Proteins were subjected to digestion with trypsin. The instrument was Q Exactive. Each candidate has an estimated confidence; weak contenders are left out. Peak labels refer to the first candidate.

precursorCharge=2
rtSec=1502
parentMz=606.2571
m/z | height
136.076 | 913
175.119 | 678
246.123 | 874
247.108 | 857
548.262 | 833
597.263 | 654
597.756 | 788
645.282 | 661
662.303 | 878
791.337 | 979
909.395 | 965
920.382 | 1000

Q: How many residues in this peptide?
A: 9 residues long.

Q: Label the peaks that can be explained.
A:
- 175.119: y1 +R
- 548.262: y4 +VC[Carbamidomethyl]N
- 662.303: y5 +N
- 791.337: y6 +E
- 920.382: y7 +E
- 645.282: y5-NH3
- 597.263: parent-H2O(2+)
- 597.756: parent-NH3(2+)
- 136.076: Imm-Y

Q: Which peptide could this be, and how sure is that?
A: QYEENVC[Carbamidomethyl]NR
ID confidence: 99%